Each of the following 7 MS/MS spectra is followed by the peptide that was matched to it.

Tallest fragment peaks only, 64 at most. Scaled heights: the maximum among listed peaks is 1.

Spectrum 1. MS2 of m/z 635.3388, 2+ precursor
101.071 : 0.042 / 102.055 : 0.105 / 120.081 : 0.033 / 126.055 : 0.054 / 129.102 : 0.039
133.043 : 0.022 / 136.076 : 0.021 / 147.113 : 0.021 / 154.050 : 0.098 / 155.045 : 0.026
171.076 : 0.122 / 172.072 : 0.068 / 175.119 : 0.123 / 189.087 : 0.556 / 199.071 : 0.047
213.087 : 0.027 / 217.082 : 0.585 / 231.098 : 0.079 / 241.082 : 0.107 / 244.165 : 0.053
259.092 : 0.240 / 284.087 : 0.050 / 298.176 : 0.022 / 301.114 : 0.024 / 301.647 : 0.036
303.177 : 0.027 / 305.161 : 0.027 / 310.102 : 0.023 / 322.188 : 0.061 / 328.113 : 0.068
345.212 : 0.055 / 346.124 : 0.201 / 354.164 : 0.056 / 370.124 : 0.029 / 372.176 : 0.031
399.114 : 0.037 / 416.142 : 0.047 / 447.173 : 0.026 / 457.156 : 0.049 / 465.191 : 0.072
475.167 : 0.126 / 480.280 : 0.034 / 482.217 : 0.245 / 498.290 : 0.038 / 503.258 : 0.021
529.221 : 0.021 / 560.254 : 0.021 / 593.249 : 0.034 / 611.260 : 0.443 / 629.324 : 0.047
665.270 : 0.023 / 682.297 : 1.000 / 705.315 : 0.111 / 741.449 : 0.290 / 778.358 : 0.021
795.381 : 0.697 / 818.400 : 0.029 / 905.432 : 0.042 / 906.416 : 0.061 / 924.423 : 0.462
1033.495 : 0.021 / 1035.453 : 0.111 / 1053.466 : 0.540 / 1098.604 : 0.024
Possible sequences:
* GNEDIPISVTPK (0.90)
Intensity explained: 11%; Residues the ladder does not order: G1-N2, P6-V9
Fragment ions:
101.071 : 0.042 "?" / 102.055 : 0.105 "imm. E" / 120.081 : 0.033 "?" / 126.055 : 0.054 "?" / 129.102 : 0.039 "y1-H2O"
133.043 : 0.022 "?" / 136.076 : 0.021 "?" / 147.113 : 0.021 "y1" / 154.050 : 0.098 "?" / 155.045 : 0.026 "b2-NH3"
171.076 : 0.122 "?" / 172.072 : 0.068 "b2" / 175.119 : 0.123 "?" / 189.087 : 0.556 "?" / 199.071 : 0.047 "?"
213.087 : 0.027 "?" / 217.082 : 0.585 "?" / 231.098 : 0.079 "?" / 241.082 : 0.107 "?" / 244.165 : 0.053 "y2"
259.092 : 0.240 "?" / 284.087 : 0.050 "b3-NH3" / 298.176 : 0.022 "?" / 301.114 : 0.024 "b3" / 301.647 : 0.036 "?"
303.177 : 0.027 "?" / 305.161 : 0.027 "?" / 310.102 : 0.023 "?" / 322.188 : 0.061 "?" / 328.113 : 0.068 "?"
345.212 : 0.055 "y3" / 346.124 : 0.201 "?" / 354.164 : 0.056 "?" / 370.124 : 0.029 "?" / 372.176 : 0.031 "?"
399.114 : 0.037 "b4-NH3" / 416.142 : 0.047 "b4" / 447.173 : 0.026 "?" / 457.156 : 0.049 "?" / 465.191 : 0.072 "?"
475.167 : 0.126 "?" / 480.280 : 0.034 "?" / 482.217 : 0.245 "?" / 498.290 : 0.038 "?" / 503.258 : 0.021 "?"
529.221 : 0.021 "b5" / 560.254 : 0.021 "?" / 593.249 : 0.034 "?" / 611.260 : 0.443 "?" / 629.324 : 0.047 "?"
665.270 : 0.023 "?" / 682.297 : 1.000 "?" / 705.315 : 0.111 "?" / 741.449 : 0.290 "y7" / 778.358 : 0.021 "?"
795.381 : 0.697 "?" / 818.400 : 0.029 "?" / 905.432 : 0.042 "?" / 906.416 : 0.061 "?" / 924.423 : 0.462 "?"
1033.495 : 0.021 "?" / 1035.453 : 0.111 "?" / 1053.466 : 0.540 "?" / 1098.604 : 0.024 "y10"

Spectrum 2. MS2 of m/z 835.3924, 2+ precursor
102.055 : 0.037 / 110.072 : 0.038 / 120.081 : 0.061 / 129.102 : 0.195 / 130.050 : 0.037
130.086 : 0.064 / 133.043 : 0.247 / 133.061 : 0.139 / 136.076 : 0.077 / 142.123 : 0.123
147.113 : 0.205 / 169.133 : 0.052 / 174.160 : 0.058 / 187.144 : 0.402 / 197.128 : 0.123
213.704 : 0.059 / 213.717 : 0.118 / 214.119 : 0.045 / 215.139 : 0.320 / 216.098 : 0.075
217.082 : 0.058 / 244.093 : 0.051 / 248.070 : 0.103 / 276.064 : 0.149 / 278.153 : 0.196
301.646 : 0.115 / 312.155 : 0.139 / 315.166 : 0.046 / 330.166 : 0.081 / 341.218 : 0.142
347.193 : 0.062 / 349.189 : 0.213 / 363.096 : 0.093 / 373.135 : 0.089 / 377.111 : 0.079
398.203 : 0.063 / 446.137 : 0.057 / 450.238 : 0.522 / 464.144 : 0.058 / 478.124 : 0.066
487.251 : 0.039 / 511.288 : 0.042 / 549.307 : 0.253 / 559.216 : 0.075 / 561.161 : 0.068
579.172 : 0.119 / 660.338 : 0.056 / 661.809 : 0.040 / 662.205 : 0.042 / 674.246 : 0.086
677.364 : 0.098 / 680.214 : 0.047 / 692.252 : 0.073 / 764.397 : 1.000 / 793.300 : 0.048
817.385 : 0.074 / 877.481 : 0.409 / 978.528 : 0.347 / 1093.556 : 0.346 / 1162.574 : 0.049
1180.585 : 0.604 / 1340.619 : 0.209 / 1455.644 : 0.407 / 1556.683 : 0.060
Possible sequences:
* ITDC(+57.02)SDTISQVTAMK (0.99)
Intensity explained: 80%; Residues the ladder does not order: none
Fragment ions:
102.055 : 0.037 "?" / 110.072 : 0.038 "?" / 120.081 : 0.061 "?" / 129.102 : 0.195 "y1-H2O" / 130.050 : 0.037 "?"
130.086 : 0.064 "y1-NH3" / 133.043 : 0.247 "imm. C(cam)" / 133.061 : 0.139 "?" / 136.076 : 0.077 "?" / 142.123 : 0.123 "?"
147.113 : 0.205 "y1" / 169.133 : 0.052 "?" / 174.160 : 0.058 "?" / 187.144 : 0.402 "a2" / 197.128 : 0.123 "b2-H2O"
213.704 : 0.059 "?" / 213.717 : 0.118 "?" / 214.119 : 0.045 "?" / 215.139 : 0.320 "b2" / 216.098 : 0.075 "internal SQ"
217.082 : 0.058 "internal TD" / 244.093 : 0.051 "?" / 248.070 : 0.103 "internal C(+57.02)S" / 276.064 : 0.149 "internal DC(+57.02)" / 278.153 : 0.196 "y2"
301.646 : 0.115 "?" / 312.155 : 0.139 "b3-H2O" / 315.166 : 0.046 "internal SQV" / 330.166 : 0.081 "b3" / 341.218 : 0.142 "?"
347.193 : 0.062 "?" / 349.189 : 0.213 "y3" / 363.096 : 0.093 "internal DC(+57.02)S" / 373.135 : 0.089 "?" / 377.111 : 0.079 "internal TDC(+57.02)"
398.203 : 0.063 "?" / 446.137 : 0.057 "?" / 450.238 : 0.522 "y4" / 464.144 : 0.058 "internal TDC(+57.02)S" / 478.124 : 0.066 "internal DC(+57.02)SD"
487.251 : 0.039 "?" / 511.288 : 0.042 "?" / 549.307 : 0.253 "y5" / 559.216 : 0.075 "b5-H2O" / 561.161 : 0.068 "?"
579.172 : 0.119 "?" / 660.338 : 0.056 "y6-NH3" / 661.809 : 0.040 "y12-H2O 2+" / 662.205 : 0.042 "?" / 674.246 : 0.086 "b6-H2O"
677.364 : 0.098 "y6" / 680.214 : 0.047 "?" / 692.252 : 0.073 "b6" / 764.397 : 1.000 "y7" / 793.300 : 0.048 "b7"
817.385 : 0.074 "?" / 877.481 : 0.409 "y8" / 978.528 : 0.347 "y9" / 1093.556 : 0.346 "y10" / 1162.574 : 0.049 "y11-H2O"
1180.585 : 0.604 "y11" / 1340.619 : 0.209 "y12" / 1455.644 : 0.407 "y13" / 1556.683 : 0.060 "y14"

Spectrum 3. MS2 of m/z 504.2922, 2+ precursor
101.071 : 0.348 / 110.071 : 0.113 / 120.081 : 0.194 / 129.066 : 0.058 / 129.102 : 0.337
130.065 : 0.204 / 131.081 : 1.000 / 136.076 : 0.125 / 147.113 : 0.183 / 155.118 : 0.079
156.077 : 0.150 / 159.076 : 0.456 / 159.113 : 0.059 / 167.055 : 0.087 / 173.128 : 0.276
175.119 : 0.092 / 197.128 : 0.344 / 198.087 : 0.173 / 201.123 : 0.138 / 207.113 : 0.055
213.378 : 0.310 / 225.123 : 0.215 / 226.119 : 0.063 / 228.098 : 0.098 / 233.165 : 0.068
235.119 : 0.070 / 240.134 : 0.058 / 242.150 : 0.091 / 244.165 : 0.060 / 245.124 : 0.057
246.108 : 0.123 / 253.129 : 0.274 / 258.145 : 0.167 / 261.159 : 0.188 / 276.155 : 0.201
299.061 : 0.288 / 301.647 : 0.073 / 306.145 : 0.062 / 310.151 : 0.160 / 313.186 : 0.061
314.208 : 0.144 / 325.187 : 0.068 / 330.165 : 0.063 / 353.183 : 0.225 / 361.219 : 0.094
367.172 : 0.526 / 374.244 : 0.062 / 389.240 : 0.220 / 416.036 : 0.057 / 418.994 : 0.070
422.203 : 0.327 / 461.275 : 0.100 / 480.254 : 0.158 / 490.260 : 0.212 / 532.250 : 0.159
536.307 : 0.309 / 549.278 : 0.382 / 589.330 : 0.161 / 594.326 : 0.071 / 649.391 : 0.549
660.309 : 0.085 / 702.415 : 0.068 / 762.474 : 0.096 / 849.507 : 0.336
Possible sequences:
* SASILFIEK (0.99)
Intensity explained: 39%; Residues the ladder does not order: S1-A2
Fragment ions:
101.071 : 0.348 "?" / 110.071 : 0.113 "?" / 120.081 : 0.194 "imm. F" / 129.066 : 0.058 "?" / 129.102 : 0.337 "y1-H2O"
130.065 : 0.204 "?" / 131.081 : 1.000 "a2" / 136.076 : 0.125 "?" / 147.113 : 0.183 "y1" / 155.118 : 0.079 "?"
156.077 : 0.150 "?" / 159.076 : 0.456 "b2" / 159.113 : 0.059 "?" / 167.055 : 0.087 "?" / 173.128 : 0.276 "?"
175.119 : 0.092 "?" / 197.128 : 0.344 "?" / 198.087 : 0.173 "?" / 201.123 : 0.138 "?" / 207.113 : 0.055 "?"
213.378 : 0.310 "?" / 225.123 : 0.215 "?" / 226.119 : 0.063 "?" / 228.098 : 0.098 "b3-H2O" / 233.165 : 0.068 "?"
235.119 : 0.070 "?" / 240.134 : 0.058 "?" / 242.150 : 0.091 "?" / 244.165 : 0.060 "?" / 245.124 : 0.057 "?"
246.108 : 0.123 "b3" / 253.129 : 0.274 "?" / 258.145 : 0.167 "y2-H2O" / 261.159 : 0.188 "?" / 276.155 : 0.201 "y2"
299.061 : 0.288 "?" / 301.647 : 0.073 "?" / 306.145 : 0.062 "?" / 310.151 : 0.160 "?" / 313.186 : 0.061 "?"
314.208 : 0.144 "internal SIL" / 325.187 : 0.068 "?" / 330.165 : 0.063 "?" / 353.183 : 0.225 "?" / 361.219 : 0.094 "?"
367.172 : 0.526 "?" / 374.244 : 0.062 "internal ILF" / 389.240 : 0.220 "y3" / 416.036 : 0.057 "?" / 418.994 : 0.070 "?"
422.203 : 0.327 "?" / 461.275 : 0.100 "internal SILF" / 480.254 : 0.158 "?" / 490.260 : 0.212 "?" / 532.250 : 0.159 "?"
536.307 : 0.309 "y4" / 549.278 : 0.382 "?" / 589.330 : 0.161 "?" / 594.326 : 0.071 "?" / 649.391 : 0.549 "y5"
660.309 : 0.085 "?" / 702.415 : 0.068 "?" / 762.474 : 0.096 "y6" / 849.507 : 0.336 "y7"

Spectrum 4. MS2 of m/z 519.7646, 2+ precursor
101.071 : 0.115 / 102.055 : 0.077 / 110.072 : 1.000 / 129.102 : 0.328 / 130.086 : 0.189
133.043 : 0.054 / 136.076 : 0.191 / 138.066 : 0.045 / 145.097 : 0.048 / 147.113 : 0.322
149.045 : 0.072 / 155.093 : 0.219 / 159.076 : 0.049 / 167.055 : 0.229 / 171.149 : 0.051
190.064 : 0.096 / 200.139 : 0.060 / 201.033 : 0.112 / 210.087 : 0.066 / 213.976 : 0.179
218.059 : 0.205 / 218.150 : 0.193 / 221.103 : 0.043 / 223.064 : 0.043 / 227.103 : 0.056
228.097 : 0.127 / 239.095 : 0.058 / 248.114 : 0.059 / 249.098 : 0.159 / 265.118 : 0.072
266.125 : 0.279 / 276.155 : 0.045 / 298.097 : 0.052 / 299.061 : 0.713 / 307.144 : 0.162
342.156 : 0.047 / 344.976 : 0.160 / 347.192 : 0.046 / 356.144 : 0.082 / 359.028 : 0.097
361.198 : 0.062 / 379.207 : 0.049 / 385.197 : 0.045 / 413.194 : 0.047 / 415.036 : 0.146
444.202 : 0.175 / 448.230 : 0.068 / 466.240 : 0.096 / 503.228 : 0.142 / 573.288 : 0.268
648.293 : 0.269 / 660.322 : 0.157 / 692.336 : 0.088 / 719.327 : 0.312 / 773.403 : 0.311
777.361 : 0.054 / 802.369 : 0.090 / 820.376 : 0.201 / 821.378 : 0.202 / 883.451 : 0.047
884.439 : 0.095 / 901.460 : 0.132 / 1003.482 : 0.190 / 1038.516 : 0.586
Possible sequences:
* HQLSPEEAK (0.99)
Intensity explained: 51%; Residues the ladder does not order: P5-E6
Fragment ions:
101.071 : 0.115 "imm. Q" / 102.055 : 0.077 "imm. E" / 110.072 : 1.000 "imm. H" / 129.102 : 0.328 "y1-H2O" / 130.086 : 0.189 "y1-NH3"
133.043 : 0.054 "?" / 136.076 : 0.191 "?" / 138.066 : 0.045 "?" / 145.097 : 0.048 "?" / 147.113 : 0.322 "y1"
149.045 : 0.072 "?" / 155.093 : 0.219 "?" / 159.076 : 0.049 "?" / 167.055 : 0.229 "?" / 171.149 : 0.051 "?"
190.064 : 0.096 "?" / 200.139 : 0.060 "y2-H2O" / 201.033 : 0.112 "?" / 210.087 : 0.066 "?" / 213.976 : 0.179 "?"
218.059 : 0.205 "?" / 218.150 : 0.193 "y2" / 221.103 : 0.043 "?" / 223.064 : 0.043 "?" / 227.103 : 0.056 "?"
228.097 : 0.127 "?" / 239.095 : 0.058 "?" / 248.114 : 0.059 "b2-H2O" / 249.098 : 0.159 "b2-NH3" / 265.118 : 0.072 "?"
266.125 : 0.279 "b2" / 276.155 : 0.045 "?" / 298.097 : 0.052 "?" / 299.061 : 0.713 "?" / 307.144 : 0.162 "?"
342.156 : 0.047 "?" / 344.976 : 0.160 "?" / 347.192 : 0.046 "y3" / 356.144 : 0.082 "internal PEE" / 359.028 : 0.097 "?"
361.198 : 0.062 "b3-H2O" / 379.207 : 0.049 "b3" / 385.197 : 0.045 "?" / 413.194 : 0.047 "?" / 415.036 : 0.146 "?"
444.202 : 0.175 "?" / 448.230 : 0.068 "b4-H2O" / 466.240 : 0.096 "b4" / 503.228 : 0.142 "?" / 573.288 : 0.268 "y5"
648.293 : 0.269 "?" / 660.322 : 0.157 "y6" / 692.336 : 0.088 "b6" / 719.327 : 0.312 "?" / 773.403 : 0.311 "y7"
777.361 : 0.054 "?" / 802.369 : 0.090 "?" / 820.376 : 0.201 "?" / 821.378 : 0.202 "b7" / 883.451 : 0.047 "y8-H2O"
884.439 : 0.095 "y8-NH3" / 901.460 : 0.132 "y8" / 1003.482 : 0.190 "?" / 1038.516 : 0.586 "p"

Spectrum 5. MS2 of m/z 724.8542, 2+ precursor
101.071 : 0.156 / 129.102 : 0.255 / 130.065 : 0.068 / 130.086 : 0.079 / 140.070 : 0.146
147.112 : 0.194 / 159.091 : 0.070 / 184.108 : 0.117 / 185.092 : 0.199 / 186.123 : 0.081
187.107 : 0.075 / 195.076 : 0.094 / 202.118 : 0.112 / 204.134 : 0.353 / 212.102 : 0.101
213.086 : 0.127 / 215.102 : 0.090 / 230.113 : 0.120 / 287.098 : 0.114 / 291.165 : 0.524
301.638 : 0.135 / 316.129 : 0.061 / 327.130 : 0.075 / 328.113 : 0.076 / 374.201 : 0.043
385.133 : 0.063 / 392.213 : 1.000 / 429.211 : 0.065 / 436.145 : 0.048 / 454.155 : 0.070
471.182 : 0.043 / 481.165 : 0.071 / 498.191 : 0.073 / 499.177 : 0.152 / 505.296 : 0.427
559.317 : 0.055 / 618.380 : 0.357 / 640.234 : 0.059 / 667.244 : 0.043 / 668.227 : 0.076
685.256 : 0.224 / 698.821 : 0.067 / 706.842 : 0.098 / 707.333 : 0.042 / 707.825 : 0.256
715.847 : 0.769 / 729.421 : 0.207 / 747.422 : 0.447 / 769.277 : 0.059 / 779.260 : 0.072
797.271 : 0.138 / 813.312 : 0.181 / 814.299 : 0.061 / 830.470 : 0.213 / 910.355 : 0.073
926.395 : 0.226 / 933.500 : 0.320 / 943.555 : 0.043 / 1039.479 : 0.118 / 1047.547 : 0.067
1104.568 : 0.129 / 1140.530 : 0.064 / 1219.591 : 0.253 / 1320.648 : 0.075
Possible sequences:
* QTDGNWELITSGK (0.99)
Intensity explained: 75%; Residues the ladder does not order: none
Fragment ions:
101.071 : 0.156 "a1" / 129.102 : 0.255 "y1-H2O" / 130.065 : 0.068 "?" / 130.086 : 0.079 "y1-NH3" / 140.070 : 0.146 "?"
147.112 : 0.194 "y1" / 159.091 : 0.070 "imm. W" / 184.108 : 0.117 "?" / 185.092 : 0.199 "?" / 186.123 : 0.081 "y2-H2O"
187.107 : 0.075 "y2-NH3" / 195.076 : 0.094 "?" / 202.118 : 0.112 "a2" / 204.134 : 0.353 "y2" / 212.102 : 0.101 "b2-H2O"
213.086 : 0.127 "b2-NH3" / 215.102 : 0.090 "?" / 230.113 : 0.120 "b2" / 287.098 : 0.114 "internal DGN" / 291.165 : 0.524 "y3"
301.638 : 0.135 "?" / 316.129 : 0.061 "internal WE" / 327.130 : 0.075 "b3-H2O" / 328.113 : 0.076 "b3-NH3" / 374.201 : 0.043 "y4-H2O"
385.133 : 0.063 "b4-NH3" / 392.213 : 1.000 "y4" / 429.211 : 0.065 "internal WEL" / 436.145 : 0.048 "?" / 454.155 : 0.070 "?"
471.182 : 0.043 "?" / 481.165 : 0.071 "?" / 498.191 : 0.073 "b5-H2O" / 499.177 : 0.152 "b5-NH3" / 505.296 : 0.427 "y5"
559.317 : 0.055 "?" / 618.380 : 0.357 "y6" / 640.234 : 0.059 "?" / 667.244 : 0.043 "?" / 668.227 : 0.076 "?"
685.256 : 0.224 "b6-NH3" / 698.821 : 0.067 "?" / 706.842 : 0.098 "?" / 707.333 : 0.042 "?" / 707.825 : 0.256 "?"
715.847 : 0.769 "p-H2O 2+" / 729.421 : 0.207 "?" / 747.422 : 0.447 "y7" / 769.277 : 0.059 "?" / 779.260 : 0.072 "?"
797.271 : 0.138 "?" / 813.312 : 0.181 "b7-H2O" / 814.299 : 0.061 "b7-NH3" / 830.470 : 0.213 "?" / 910.355 : 0.073 "?"
926.395 : 0.226 "b8-H2O" / 933.500 : 0.320 "y8" / 943.555 : 0.043 "?" / 1039.479 : 0.118 "b9-H2O" / 1047.547 : 0.067 "y9"
1104.568 : 0.129 "y10" / 1140.530 : 0.064 "b10-H2O" / 1219.591 : 0.253 "y11" / 1320.648 : 0.075 "y12"

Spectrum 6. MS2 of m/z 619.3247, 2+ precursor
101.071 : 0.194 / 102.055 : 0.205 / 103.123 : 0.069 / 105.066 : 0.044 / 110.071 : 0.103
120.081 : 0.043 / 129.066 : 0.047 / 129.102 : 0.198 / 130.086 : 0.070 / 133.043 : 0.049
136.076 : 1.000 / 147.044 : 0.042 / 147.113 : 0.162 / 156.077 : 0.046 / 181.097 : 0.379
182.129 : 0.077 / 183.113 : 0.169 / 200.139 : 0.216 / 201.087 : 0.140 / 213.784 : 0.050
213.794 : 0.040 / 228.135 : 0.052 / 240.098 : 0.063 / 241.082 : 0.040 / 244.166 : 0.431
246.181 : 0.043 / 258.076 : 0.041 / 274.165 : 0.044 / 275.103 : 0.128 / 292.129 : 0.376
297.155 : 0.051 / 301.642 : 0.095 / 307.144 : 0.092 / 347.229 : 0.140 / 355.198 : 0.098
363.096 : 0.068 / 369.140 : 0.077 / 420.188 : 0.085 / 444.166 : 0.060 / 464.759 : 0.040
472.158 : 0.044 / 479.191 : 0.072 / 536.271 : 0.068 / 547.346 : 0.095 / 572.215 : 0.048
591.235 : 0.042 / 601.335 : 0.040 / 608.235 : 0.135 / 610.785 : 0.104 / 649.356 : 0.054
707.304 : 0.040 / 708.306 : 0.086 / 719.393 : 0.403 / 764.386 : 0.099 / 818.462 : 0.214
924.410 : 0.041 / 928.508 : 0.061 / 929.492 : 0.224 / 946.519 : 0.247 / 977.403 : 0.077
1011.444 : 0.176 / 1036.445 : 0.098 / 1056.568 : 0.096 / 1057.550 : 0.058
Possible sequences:
* YQQVGDSITVK (0.99)
Intensity explained: 51%; Residues the ladder does not order: Y1-Q2, G5-D6, S7-I8
Fragment ions:
101.071 : 0.194 "imm. Q" / 102.055 : 0.205 "?" / 103.123 : 0.069 "?" / 105.066 : 0.044 "?" / 110.071 : 0.103 "?"
120.081 : 0.043 "?" / 129.066 : 0.047 "?" / 129.102 : 0.198 "y1-H2O" / 130.086 : 0.070 "y1-NH3" / 133.043 : 0.049 "?"
136.076 : 1.000 "imm. Y" / 147.044 : 0.042 "?" / 147.113 : 0.162 "y1" / 156.077 : 0.046 "?" / 181.097 : 0.379 "?"
182.129 : 0.077 "?" / 183.113 : 0.169 "?" / 200.139 : 0.216 "internal QV-CO" / 201.087 : 0.140 "?" / 213.784 : 0.050 "?"
213.794 : 0.040 "?" / 228.135 : 0.052 "internal QV" / 240.098 : 0.063 "?" / 241.082 : 0.040 "?" / 244.166 : 0.431 "?"
246.181 : 0.043 "y2" / 258.076 : 0.041 "?" / 274.165 : 0.044 "?" / 275.103 : 0.128 "b2-NH3" / 292.129 : 0.376 "b2"
297.155 : 0.051 "?" / 301.642 : 0.095 "?" / 307.144 : 0.092 "?" / 347.229 : 0.140 "y3" / 355.198 : 0.098 "?"
363.096 : 0.068 "?" / 369.140 : 0.077 "?" / 420.188 : 0.085 "b3" / 444.166 : 0.060 "?" / 464.759 : 0.040 "y9-H2O 2+"
472.158 : 0.044 "?" / 479.191 : 0.072 "?" / 536.271 : 0.068 "?" / 547.346 : 0.095 "y5" / 572.215 : 0.048 "?"
591.235 : 0.042 "?" / 601.335 : 0.040 "?" / 608.235 : 0.135 "?" / 610.785 : 0.104 "?" / 649.356 : 0.054 "?"
707.304 : 0.040 "?" / 708.306 : 0.086 "?" / 719.393 : 0.403 "y7" / 764.386 : 0.099 "?" / 818.462 : 0.214 "y8"
924.410 : 0.041 "?" / 928.508 : 0.061 "y9-H2O" / 929.492 : 0.224 "y9-NH3" / 946.519 : 0.247 "y9" / 977.403 : 0.077 "?"
1011.444 : 0.176 "?" / 1036.445 : 0.098 "?" / 1056.568 : 0.096 "y10-H2O" / 1057.550 : 0.058 "y10-NH3"

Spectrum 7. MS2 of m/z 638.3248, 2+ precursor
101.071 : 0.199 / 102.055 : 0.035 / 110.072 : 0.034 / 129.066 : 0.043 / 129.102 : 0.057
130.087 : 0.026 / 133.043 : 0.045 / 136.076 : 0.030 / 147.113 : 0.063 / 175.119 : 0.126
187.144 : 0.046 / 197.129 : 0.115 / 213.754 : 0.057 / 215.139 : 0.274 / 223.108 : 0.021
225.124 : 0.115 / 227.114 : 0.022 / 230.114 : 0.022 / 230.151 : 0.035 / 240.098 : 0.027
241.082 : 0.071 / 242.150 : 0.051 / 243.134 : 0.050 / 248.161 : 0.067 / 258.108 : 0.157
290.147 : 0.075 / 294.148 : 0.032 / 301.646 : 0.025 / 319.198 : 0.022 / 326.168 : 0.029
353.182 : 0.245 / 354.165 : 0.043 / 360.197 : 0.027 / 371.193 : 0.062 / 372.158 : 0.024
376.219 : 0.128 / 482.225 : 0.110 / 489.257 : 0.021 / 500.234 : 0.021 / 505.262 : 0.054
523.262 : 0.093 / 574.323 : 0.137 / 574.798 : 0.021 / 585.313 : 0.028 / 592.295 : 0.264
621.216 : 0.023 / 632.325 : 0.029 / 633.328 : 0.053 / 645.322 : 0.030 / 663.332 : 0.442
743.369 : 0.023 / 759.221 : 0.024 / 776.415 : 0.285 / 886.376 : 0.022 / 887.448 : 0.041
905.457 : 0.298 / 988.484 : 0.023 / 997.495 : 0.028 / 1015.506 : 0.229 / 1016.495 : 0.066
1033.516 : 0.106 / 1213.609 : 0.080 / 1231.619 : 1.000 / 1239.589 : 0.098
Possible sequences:
* ELQELASEGATK (0.99)
Intensity explained: 60%; Residues the ladder does not order: E1-L2
Fragment ions:
101.071 : 0.199 "imm. Q" / 102.055 : 0.035 "a1" / 110.072 : 0.034 "?" / 129.066 : 0.043 "internal GA" / 129.102 : 0.057 "y1-H2O"
130.087 : 0.026 "y1-NH3" / 133.043 : 0.045 "?" / 136.076 : 0.030 "?" / 147.113 : 0.063 "y1" / 175.119 : 0.126 "?"
187.144 : 0.046 "?" / 197.129 : 0.115 "?" / 213.754 : 0.057 "?" / 215.139 : 0.274 "a2" / 223.108 : 0.021 "?"
225.124 : 0.115 "b2-H2O" / 227.114 : 0.022 "?" / 230.114 : 0.022 "internal GAT" / 230.151 : 0.035 "y2-H2O" / 240.098 : 0.027 "internal QE-H2O"
241.082 : 0.071 "?" / 242.150 : 0.051 "internal LQ" / 243.134 : 0.050 "b2" / 248.161 : 0.067 "y2" / 258.108 : 0.157 "internal QE"
290.147 : 0.075 "?" / 294.148 : 0.032 "?" / 301.646 : 0.025 "?" / 319.198 : 0.022 "y3" / 326.168 : 0.029 "?"
353.182 : 0.245 "b3-H2O" / 354.165 : 0.043 "b3-NH3" / 360.197 : 0.027 "?" / 371.193 : 0.062 "b3" / 372.158 : 0.024 "?"
376.219 : 0.128 "y4" / 482.225 : 0.110 "b4-H2O" / 489.257 : 0.021 "?" / 500.234 : 0.021 "b4" / 505.262 : 0.054 "y5"
523.262 : 0.093 "?" / 574.323 : 0.137 "?" / 574.798 : 0.021 "?" / 585.313 : 0.028 "?" / 592.295 : 0.264 "y6"
621.216 : 0.023 "?" / 632.325 : 0.029 "?" / 633.328 : 0.053 "?" / 645.322 : 0.030 "y7-H2O" / 663.332 : 0.442 "y7"
743.369 : 0.023 "?" / 759.221 : 0.024 "?" / 776.415 : 0.285 "y8" / 886.376 : 0.022 "?" / 887.448 : 0.041 "y9-H2O"
905.457 : 0.298 "y9" / 988.484 : 0.023 "?" / 997.495 : 0.028 "?" / 1015.506 : 0.229 "y10-H2O" / 1016.495 : 0.066 "y10-NH3"
1033.516 : 0.106 "y10" / 1213.609 : 0.080 "?" / 1231.619 : 1.000 "?" / 1239.589 : 0.098 "?"

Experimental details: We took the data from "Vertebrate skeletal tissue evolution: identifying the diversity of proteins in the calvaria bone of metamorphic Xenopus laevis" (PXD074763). In terms of species, the sample is from Xenopus laevis. The digestion used trypsin. The instrument was Q Exactive HF-X. Note that fragments of known charge are reported as if singly charged.